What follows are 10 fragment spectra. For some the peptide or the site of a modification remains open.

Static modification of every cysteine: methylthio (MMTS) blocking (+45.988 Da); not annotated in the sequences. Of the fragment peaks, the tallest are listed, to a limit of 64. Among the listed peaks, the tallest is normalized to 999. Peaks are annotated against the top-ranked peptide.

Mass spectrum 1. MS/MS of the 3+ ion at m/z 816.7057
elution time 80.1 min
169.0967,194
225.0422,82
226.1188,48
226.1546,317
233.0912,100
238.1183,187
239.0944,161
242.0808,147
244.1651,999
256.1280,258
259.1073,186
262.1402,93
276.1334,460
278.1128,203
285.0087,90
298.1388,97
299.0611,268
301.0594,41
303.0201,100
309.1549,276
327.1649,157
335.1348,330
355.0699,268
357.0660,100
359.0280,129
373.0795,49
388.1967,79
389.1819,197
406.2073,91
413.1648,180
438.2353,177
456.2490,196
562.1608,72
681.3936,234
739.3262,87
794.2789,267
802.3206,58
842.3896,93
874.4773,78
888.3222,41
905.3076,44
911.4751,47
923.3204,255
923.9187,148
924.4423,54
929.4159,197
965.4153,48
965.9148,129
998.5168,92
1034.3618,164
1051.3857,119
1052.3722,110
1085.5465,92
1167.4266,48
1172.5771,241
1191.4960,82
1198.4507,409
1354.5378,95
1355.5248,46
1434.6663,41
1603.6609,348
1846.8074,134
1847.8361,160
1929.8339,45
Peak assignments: y2 = 244.1651; y4 = 456.2490; y6 = 681.3936; y8 = 911.4751; y9 = 998.5168; y10 = 1085.5465; y11 = 1172.5771; y13 = 1434.6663; y17 = 1846.8074; y17^2+ = 923.9187; b2 = 276.1334; y2-H2O = 226.1546; y4-H2O = 438.2353; b2-NH3 = 259.1073; internal-PAS-H2O = 238.1183; internal-PAS = 256.1280; internal-PAE = 298.1388; internal-PASA = 327.1649; internal-PAED = 413.1648; internal-PAEDC = 562.1608
Peptide: FQPASAPAEDCISSSTEPKPDPK
Estimated confidence: probable
Modified residues: only the fixed ones
Theoretical neutral mass: 2447.0985 Da
Error: -1.3 ppm
Matched intensity: 42%
Protein's organism: Homo sapiens

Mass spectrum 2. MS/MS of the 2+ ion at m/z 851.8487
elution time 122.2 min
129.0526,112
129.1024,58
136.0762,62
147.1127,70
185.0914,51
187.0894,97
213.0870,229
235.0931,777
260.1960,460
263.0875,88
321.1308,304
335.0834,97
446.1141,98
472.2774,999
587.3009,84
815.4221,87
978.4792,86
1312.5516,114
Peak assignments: y1 = 147.1127; y2 = 260.1960; y4 = 472.2774; y5 = 587.3009; y7 = 815.4221; y8 = 978.4792; y11 = 1312.5516; b2 = 263.0875; y1-H2O = 129.1024; a2 = 235.0931; internal-DP-CO = 185.0914; internal-DP = 213.0870; internal-QCG = 335.0834; imm(Y) = 136.0762
Peptide: CIQCGQYLDDPDLK
Estimated confidence: confident
Modified residues: only the fixed ones
Theoretical neutral mass: 1701.6871 Da
Error: -2.5 ppm
Matched intensity: 84%
Protein's organism: Homo sapiens

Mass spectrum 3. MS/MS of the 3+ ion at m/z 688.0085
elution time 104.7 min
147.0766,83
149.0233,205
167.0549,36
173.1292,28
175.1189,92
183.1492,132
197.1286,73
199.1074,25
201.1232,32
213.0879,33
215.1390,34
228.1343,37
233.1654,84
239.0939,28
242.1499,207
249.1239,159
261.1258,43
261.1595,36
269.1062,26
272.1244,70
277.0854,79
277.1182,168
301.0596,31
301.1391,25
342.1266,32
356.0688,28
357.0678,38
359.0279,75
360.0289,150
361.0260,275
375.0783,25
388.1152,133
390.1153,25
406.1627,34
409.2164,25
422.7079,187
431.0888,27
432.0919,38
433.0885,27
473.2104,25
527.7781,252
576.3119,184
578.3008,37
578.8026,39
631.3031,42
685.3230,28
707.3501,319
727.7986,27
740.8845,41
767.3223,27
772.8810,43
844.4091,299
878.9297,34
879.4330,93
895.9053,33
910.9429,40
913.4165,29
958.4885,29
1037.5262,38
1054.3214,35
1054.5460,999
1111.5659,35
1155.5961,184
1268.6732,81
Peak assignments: y1 = 175.1189; y5 = 576.3119; y6 = 707.3501; y7 = 844.4091; y7^2+ = 422.7079; y9 = 1054.5460; y9^2+ = 527.7781; y10 = 1155.5961; y10^2+ = 578.3008; y11 = 1268.6732; y13^2+ = 772.8810; y15^2+ = 910.9429; b3 = 242.1499; y9-NH3 = 1037.5262; y13-CH4SO^2+ = 740.8845; internal-LT-H2O = 197.1286; internal-TP = 199.1074; internal-LT = 215.1390; internal-IF-CO = 233.1654; internal-FE-CO = 249.1239; internal-M[Oxidation]L = 261.1258; internal-IF = 261.1595; internal-HM = 269.1062; internal-EM[Oxidation] = 277.0854; internal-FE = 277.1182; internal-FEE = 406.1627; y10^2+ isotope = 578.8026
Peptide: GAIFEEM[Oxidation]LTPLHMSQSVR
Estimated confidence: confident
Modified residues: oxidation on M7
Theoretical neutral mass: 2061.0023 Da
Error: +0.6 ppm
Matched intensity: 65%
Protein's organism: Homo sapiens

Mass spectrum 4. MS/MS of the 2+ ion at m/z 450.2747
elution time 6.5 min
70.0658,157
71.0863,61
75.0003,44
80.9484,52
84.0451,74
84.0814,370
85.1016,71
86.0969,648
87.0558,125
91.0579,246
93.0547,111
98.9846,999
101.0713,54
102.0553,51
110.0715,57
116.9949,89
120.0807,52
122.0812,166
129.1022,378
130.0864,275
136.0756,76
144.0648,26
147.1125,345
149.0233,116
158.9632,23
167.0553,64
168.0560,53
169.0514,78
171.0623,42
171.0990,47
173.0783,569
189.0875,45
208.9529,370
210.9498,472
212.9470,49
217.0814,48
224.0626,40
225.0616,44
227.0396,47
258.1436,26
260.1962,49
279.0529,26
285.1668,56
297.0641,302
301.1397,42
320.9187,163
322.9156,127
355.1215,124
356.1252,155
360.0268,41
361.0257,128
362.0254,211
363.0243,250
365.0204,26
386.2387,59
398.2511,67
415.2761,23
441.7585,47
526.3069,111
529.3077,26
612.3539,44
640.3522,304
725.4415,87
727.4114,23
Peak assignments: y1 = 147.1125; y2 = 260.1962; b2 = 285.1668; b3 = 398.2511; b4 = 526.3069; b5 = 640.3522; y1-H2O = 129.1022; y1-NH3 = 130.0864; a5 = 612.3539; parent-NH3^2+ = 441.7585; imm(Q-NH3) = 84.0451; imm(K-NH3) = 84.0814; imm(L/I) = 86.0969; imm(N) = 87.0558; imm(Q) = 101.0713
Peptide: RQIQNIK
Estimated confidence: confident
Modified residues: none
Theoretical neutral mass: 898.5348 Da
Error: -0.0 ppm
Matched intensity: 32%
Protein's organism: Homo sapiens

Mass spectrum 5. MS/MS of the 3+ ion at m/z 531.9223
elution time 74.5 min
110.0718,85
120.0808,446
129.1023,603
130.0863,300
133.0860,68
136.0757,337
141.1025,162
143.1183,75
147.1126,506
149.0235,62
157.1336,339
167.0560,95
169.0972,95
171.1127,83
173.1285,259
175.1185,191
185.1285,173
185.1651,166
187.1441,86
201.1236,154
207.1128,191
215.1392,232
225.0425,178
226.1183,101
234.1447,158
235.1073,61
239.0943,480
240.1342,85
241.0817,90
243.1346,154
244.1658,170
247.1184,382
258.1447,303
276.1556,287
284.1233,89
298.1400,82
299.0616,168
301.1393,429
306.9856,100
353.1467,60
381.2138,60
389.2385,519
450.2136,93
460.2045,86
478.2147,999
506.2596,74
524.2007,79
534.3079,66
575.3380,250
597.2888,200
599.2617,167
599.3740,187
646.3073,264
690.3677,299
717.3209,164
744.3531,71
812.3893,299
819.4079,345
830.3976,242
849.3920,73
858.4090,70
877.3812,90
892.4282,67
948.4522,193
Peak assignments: y1 = 147.1126; y2 = 276.1556; y3 = 389.2385; y5 = 575.3380; y6 = 690.3677; y7 = 819.4079; y8 = 948.4522; b4 = 478.2147; b6 = 646.3073; y1-H2O = 129.1023; y1-NH3 = 130.0863; y2-H2O = 258.1447; b4-H2O = 460.2045; internal-PAE = 298.1400
Peptide: KCSLPAEEDSVLEK
Estimated confidence: confident
Modified residues: only the fixed ones
Theoretical neutral mass: 1592.7426 Da
Error: +1.6 ppm
Matched intensity: 39%
Protein's organism: Homo sapiens

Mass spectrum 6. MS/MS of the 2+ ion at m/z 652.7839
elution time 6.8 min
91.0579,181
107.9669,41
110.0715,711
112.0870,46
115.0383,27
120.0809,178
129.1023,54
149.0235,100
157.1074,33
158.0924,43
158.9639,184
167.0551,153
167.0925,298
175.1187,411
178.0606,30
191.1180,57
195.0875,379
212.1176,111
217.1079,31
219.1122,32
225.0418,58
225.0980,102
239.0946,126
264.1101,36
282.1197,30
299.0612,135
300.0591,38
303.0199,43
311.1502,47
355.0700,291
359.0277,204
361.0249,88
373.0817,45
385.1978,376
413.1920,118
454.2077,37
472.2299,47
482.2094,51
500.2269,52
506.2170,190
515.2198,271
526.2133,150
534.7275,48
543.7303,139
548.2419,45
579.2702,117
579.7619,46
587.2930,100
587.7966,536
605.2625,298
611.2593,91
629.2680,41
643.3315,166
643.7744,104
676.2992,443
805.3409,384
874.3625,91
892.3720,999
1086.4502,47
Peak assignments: y1 = 175.1187; y6 = 548.2419; y7 = 605.2625; y8 = 676.2992; y9 = 805.3409; y10 = 892.3720; y11^2+ = 515.2198; y12 = 1086.4502; y12^2+ = 543.7303; b2 = 219.1122; b4 = 413.1920; b5 = 500.2269; b6 = 629.2680; y1-H2O = 157.1074; y1-NH3 = 158.0924; y10-H2O = 874.3625; y11-H2O^2+ = 506.2170; y12-H2O^2+ = 534.7275; b5-H2O = 482.2094; b6-H2O = 611.2593; a2 = 191.1180; a4 = 385.1978; a5 = 472.2299; parent-H2O^2+ = 643.7744; internal-GH-CO = 167.0925; internal-GH = 195.0875; internal-HS = 225.0980; internal-GHS-H2O = 264.1101; internal-GHS = 282.1197; imm(H) = 110.0715; imm(R-NH3) = 112.0870; imm(F) = 120.0809
Peptide: FAGHSEAGGGSGDR
Estimated confidence: confident
Modified residues: none
Theoretical neutral mass: 1303.5541 Da
Error: -0.7 ppm
Matched intensity: 66%
Protein's organism: Homo sapiens

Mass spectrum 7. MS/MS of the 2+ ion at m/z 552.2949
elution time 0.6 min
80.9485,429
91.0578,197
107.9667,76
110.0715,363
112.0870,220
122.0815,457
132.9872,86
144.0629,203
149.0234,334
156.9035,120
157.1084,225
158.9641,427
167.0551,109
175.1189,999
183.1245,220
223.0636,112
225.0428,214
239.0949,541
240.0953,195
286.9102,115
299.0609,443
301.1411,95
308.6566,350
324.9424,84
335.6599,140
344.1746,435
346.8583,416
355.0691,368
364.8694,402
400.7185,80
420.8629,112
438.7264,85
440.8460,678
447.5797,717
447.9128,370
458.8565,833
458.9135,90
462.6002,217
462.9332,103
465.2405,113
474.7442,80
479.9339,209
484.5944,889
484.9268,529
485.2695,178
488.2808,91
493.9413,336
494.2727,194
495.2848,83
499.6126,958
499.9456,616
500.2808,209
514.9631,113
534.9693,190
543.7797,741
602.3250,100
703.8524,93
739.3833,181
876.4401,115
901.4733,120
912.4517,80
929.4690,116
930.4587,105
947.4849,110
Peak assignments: y1 = 175.1189; y4 = 488.2808; y5 = 602.3250; y6 = 739.3833; y7 = 876.4401; y7^2+ = 438.7264; y8 = 947.4849; b5^2+ = 308.6566; b6^2+ = 344.1746; b7^2+ = 400.7185; b8 = 929.4690; b8^2+ = 465.2405; y1-H2O = 157.1084; y8-NH3 = 930.4587; b6-NH3^2+ = 335.6599; b8-NH3 = 912.4517; a8 = 901.4733; parent-NH3^2+ = 543.7797; imm(H) = 110.0715; imm(R-NH3) = 112.0870
Peptide: RAHHNALER
Estimated confidence: confident
Modified residues: none
Theoretical neutral mass: 1102.5744 Da
Error: +0.7 ppm
Matched intensity: 26%
Protein's organism: Homo sapiens

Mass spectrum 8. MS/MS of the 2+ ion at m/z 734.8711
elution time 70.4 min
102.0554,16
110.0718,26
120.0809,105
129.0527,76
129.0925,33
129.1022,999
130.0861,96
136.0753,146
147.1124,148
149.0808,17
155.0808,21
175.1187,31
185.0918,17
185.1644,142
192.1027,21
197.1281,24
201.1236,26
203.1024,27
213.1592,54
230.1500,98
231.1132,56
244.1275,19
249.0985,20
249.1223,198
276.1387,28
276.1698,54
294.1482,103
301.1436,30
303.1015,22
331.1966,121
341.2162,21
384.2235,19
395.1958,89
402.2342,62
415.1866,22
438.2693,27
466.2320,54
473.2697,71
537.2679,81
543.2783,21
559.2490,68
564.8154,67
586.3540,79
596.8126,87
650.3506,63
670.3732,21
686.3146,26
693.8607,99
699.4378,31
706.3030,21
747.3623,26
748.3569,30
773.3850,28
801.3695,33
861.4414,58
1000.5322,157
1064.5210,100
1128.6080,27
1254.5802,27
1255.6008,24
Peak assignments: y1 = 147.1124; y2 = 294.1482; y3 = 395.1958; y4 = 466.2320; y5 = 537.2679; y6 = 650.3506; y10 = 1064.5210; y11^2+ = 596.8126; b6 = 706.3030; y1-H2O = 129.1022; y1-NH3 = 130.0861; y2-CH4SO = 230.1500; y2-H2O = 276.1387; y3-CH4SO = 331.1966; y4-CH4SO = 402.2342; y5-CH4SO = 473.2697; y6-CH4SO = 586.3540; y7-CH4SO = 699.4378; y10-CH4SO = 1000.5322; y11-CH4SO^2+ = 564.8154; b5-H2O = 559.2490; b7-H2O = 801.3695; a1 = 102.0554; a2 = 249.1223; internal-AAT = 244.1275; imm(F) = 120.0809
Peptide: EFKGDEILAATM[Oxidation]K
Estimated confidence: confident
Modified residues: oxidation on M12
Theoretical neutral mass: 1467.7279 Da
Error: -0.2 ppm
Matched intensity: 69%
Protein's organism: Homo sapiens

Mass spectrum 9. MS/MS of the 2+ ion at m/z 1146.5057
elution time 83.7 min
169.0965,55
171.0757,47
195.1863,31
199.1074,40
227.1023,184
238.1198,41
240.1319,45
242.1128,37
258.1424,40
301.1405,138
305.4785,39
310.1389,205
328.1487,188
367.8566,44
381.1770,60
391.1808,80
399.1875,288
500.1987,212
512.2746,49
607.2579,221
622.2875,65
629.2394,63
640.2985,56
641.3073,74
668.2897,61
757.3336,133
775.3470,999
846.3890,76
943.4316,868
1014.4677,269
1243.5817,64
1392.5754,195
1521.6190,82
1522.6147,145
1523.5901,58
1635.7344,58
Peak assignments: y3 = 391.1808; y5 = 607.2579; y7 = 775.3470; y8 = 846.3890; y9 = 943.4316; y10 = 1014.4677; y12 = 1243.5817; y12^2+ = 622.2875; y13 = 1392.5754; y14 = 1521.6190; y2-H2O = 258.1424; y7-H2O = 757.3336; b2-H2O = 171.0757; b3-H2O = 242.1128; b7-H2O = 640.2985; internal-AP = 169.0965; internal-PE-CO = 199.1074; internal-PE = 227.1023; internal-APA = 240.1319; internal-PET-H2O = 310.1389; internal-PET = 328.1487; internal-TAPE = 399.1875; internal-PASED = 500.1987; internal-PETAI = 512.2746; internal-PASEDE = 629.2394; y14 isotope = 1522.6147
Peptide: STAPETAIECTQAPAPASEDEK
Estimated confidence: probable
Modified residues: only the fixed ones
Theoretical neutral mass: 2290.9933 Da
Error: +1.5 ppm
Matched intensity: 89%
Protein's organism: Homo sapiens

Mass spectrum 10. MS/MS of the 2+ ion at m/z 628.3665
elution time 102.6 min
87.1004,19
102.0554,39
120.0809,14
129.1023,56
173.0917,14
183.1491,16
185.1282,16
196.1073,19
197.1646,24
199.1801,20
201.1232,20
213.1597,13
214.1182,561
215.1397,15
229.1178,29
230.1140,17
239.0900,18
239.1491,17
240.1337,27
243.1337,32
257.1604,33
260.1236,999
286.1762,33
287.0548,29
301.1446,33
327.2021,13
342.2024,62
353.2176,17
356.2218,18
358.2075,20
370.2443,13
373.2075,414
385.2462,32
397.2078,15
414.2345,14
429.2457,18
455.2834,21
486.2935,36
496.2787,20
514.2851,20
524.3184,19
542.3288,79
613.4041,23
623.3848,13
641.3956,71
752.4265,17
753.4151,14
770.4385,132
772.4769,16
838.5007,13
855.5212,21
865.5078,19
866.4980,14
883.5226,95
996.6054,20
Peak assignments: y3 = 373.2075; y4 = 486.2935; b8 = 770.4385; b9 = 883.5226; y1-H2O = 129.1023; b8-H2O = 752.4265; b8-NH3 = 753.4151; b9-H2O = 865.5078; b9-NH3 = 866.4980; a2 = 199.1801; internal-GAT = 230.1140; internal-ATL = 286.1762; imm(E) = 102.0554
Peptide: ILGKEGATLEPK
Estimated confidence: possible
Competing matches: ILGKEGATLPEK (possible)

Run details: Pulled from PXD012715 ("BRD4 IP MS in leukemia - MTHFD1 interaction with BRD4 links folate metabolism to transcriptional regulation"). Derived from Homo sapiens. Sample details: material: nuclear extract of leukemia cells; extract: BRD4 immunopurification, on-bead digest. Enzyme used for proteolysis: trypsin. Setup: Q Exactive, HCD.